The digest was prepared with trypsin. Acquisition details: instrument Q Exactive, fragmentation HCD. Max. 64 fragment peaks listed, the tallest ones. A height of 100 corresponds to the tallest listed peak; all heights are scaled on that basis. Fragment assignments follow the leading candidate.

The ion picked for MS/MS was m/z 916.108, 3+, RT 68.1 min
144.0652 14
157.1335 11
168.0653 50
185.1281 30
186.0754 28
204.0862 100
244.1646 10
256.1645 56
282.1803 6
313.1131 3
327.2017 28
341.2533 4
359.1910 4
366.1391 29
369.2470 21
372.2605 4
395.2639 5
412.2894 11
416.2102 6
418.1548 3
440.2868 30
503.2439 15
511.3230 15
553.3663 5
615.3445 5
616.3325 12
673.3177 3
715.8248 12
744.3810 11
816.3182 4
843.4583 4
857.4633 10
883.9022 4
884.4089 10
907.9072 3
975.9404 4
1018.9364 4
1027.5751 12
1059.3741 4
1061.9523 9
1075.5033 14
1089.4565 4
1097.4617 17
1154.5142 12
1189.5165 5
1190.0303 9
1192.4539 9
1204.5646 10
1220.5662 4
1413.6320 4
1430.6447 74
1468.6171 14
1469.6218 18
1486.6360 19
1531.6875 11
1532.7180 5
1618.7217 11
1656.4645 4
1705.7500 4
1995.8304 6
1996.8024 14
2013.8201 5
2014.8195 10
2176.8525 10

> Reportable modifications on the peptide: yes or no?
No, none.

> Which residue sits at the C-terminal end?
K, that is, lysine.

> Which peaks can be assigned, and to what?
{"244.1646": "y2 +PK", "372.2605": "y3 +K", "615.3445": "y5 +NE", "843.4583": "y7 +EV", "1075.5033": "y9 +CE", "1430.6447": "y12 +PEE", "715.8248": "y12²⁺", "1531.6875": "y13 +T", "1618.7217": "y14 +S", "1705.7500": "y15 +S", "1061.9523": "y19²⁺", "1097.4617": "y20²⁺ +A", "1189.5165": "y22²⁺ +AL", "185.1281": "b2 +LA", "256.1645": "b3 +A", "369.2470": "b4 +L", "440.2868": "b5 +A", "553.3663": "b6 +L", "1413.6320": "y12-NH3", "157.1335": "a2", "341.2533": "a4", "412.2894": "a5", "327.2017": "int AALA", "359.1910": "int LASS", "418.1548": "int SSEN"}

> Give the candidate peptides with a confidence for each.
#1 LAALALASSENSSTPEECEEVNEKPK [0.98]

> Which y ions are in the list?
y2, y3, y5, y7, y9, y12, y13, y14, y15, y19, y20 and y22.

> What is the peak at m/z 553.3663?
m/z 553.3663 corresponds to b6, i.e. the first 6 residues (LAALAL), charge 1+.

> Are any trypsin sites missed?
It has none.

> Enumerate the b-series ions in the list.
b2, b3, b4, b5 and b6.